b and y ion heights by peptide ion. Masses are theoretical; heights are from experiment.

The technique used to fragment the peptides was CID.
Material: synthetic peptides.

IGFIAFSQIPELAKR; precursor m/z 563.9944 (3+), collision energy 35
171.113 : 2 b2
318.181 : 18 b3
357.219 : 7 y6 2+
413.761 : 2 y7 2+
431.265 : 10 b4
477.790 : 4 y8 2+
502.302 : 9 b5
521.306 : 14 y9 2+
594.840 : 48 y10 2+
630.359 : 89 y11 2+
649.371 : 3 b6
686.901 : 46 y12 2+
713.430 : 10 y6
760.435 : 78 y13 2+
788.946 : 100 y14 2+
864.461 : 2 b8
977.545 : 1 b9

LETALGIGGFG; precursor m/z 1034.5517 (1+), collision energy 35
337.151 : 1 y4
415.219 : 2 b4
450.235 : 3 y5
507.256 : 25 y6
528.303 : 4 b5
585.324 : 20 b6
620.340 : 23 y7
691.377 : 9 y8
698.408 : 46 b7
755.430 : 14 b8
792.425 : 13 y9
812.451 : 20 b9
921.468 : 2 y10
959.520 : 100 b10

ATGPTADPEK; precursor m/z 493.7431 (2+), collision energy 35
147.113 : 4 y1
173.092 : 15 b2
230.114 : 2 b3
276.155 : 3 y2
327.166 : 2 b4
330.664 : 3 y6 2+
373.208 : 84 y3
379.190 : 33 y7 2+
407.701 : 100 y8 2+
458.225 : 26 y9 2+
488.235 : 14 y4
499.251 : 2 b6
559.272 : 20 y5
614.278 : 36 b7
660.320 : 8 y6
711.331 : 1 b8
757.373 : 17 y7
814.394 : 63 y8
840.373 : 14 b9

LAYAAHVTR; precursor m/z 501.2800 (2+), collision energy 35
175.119 : 2 y1
185.128 : 5 b2
256.651 : 3 y4 2+
276.167 : 7 y2
292.169 : 4 y5 2+
327.688 : 5 y6 2+
348.192 : 9 b3
375.235 : 9 y3
409.219 : 100 y7 2+
419.229 : 6 b4
444.738 : 30 y8 2+
490.266 : 6 b5
512.294 : 26 y4
583.331 : 29 y5
627.325 : 6 b6
654.368 : 27 y6
726.393 : 7 b7
817.432 : 26 y7
827.441 : 3 b8
888.469 : 3 y8

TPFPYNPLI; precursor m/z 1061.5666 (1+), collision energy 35
342.239 : 9 y3
346.176 : 4 b3
443.229 : 4 b4
456.282 : 11 y4
606.292 : 16 b5
619.345 : 10 y5
716.398 : 100 y6
720.335 : 85 b6
817.388 : 10 b7
863.466 : 74 y7
930.472 : 46 b8
960.519 : 8 y8

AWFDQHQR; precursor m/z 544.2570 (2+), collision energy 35
175.119 : 5 y1
258.124 : 46 b2
284.651 : 6 y4 2+
303.178 : 27 y2
342.165 : 3 y5 2+
405.192 : 6 b3
415.699 : 90 y6 2+
440.236 : 22 y3
457.201 : 2 b7 2+
508.738 : 31 y7 2+
520.219 : 13 b4
568.295 : 40 y4
648.278 : 4 b5
683.322 : 48 y5
785.337 : 19 b6
830.390 : 100 y6
913.395 : 12 b7

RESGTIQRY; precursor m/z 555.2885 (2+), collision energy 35
182.081 : 8 y1
286.151 : 22 b2
322.672 : 8 b6 2+
338.182 : 8 y2
369.201 : 1 y6 2+
373.183 : 8 b3
386.701 : 2 b7 2+
412.717 : 2 y7 2+
430.204 : 7 b4
464.752 : 100 b8 2+
531.252 : 45 b5
579.325 : 10 y4
644.336 : 84 b6
680.373 : 5 y5
737.394 : 19 y6
772.395 : 93 b7
824.426 : 57 y7
953.469 : 42 y8

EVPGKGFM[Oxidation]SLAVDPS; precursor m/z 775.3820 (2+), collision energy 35
318.130 : 12 y3
488.235 : 4 y5
567.287 : 3 b11 2+
601.319 : 1 y6
616.821 : 4 b12 2+
661.326 : 100 y13 2+
674.334 : 7 b13 2+
688.351 : 2 y7
715.377 : 1 b7
722.861 : 4 b14 2+
835.387 : 2 y8
862.413 : 1 b8
1062.529 : 5 b10
1133.566 : 5 b11
1232.634 : 21 b12
1321.646 : 3 y13
1347.661 : 29 b13

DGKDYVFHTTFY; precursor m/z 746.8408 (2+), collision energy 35
301.151 : 7 b3
329.150 : 27 y2
339.658 : 3 b6 2+
413.193 : 4 b7 2+
416.178 : 19 b4
430.197 : 7 y3
457.724 : 2 y7 2+
481.722 : 8 b8 2+
531.245 : 11 y4
532.246 : 10 b9 2+
539.256 : 1 y8 2+
579.241 : 18 b5
582.770 : 16 b10 2+
596.769 : 5 y9 2+
656.304 : 80 b11 2+
660.817 : 26 y10 2+
668.304 : 39 y5
678.309 : 53 b6
689.327 : 100 y11 2+
815.372 : 58 y6
825.378 : 30 b7
914.441 : 20 y7
962.437 : 42 b8
1063.484 : 23 b9
1077.504 : 23 y8
1164.532 : 24 b10
1192.531 : 28 y9
1311.600 : 3 b11

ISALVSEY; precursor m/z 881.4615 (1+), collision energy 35
272.160 : 11 b3
311.124 : 2 y2
385.245 : 9 b4
398.156 : 4 y3
484.313 : 65 b5
497.224 : 17 y4
571.345 : 10 b6
610.308 : 9 y5
681.345 : 13 y6
700.388 : 100 b7
768.377 : 2 y7

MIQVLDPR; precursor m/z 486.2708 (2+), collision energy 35
175.119 : 3 y1
245.132 : 9 b2
272.172 : 100 y2
364.208 : 12 y6 2+
373.190 : 17 b3
387.199 : 16 y3
420.751 : 5 y7 2+
472.259 : 14 b4
500.283 : 14 y4
585.343 : 20 b5
599.351 : 17 y5
700.370 : 69 b6
727.410 : 25 y6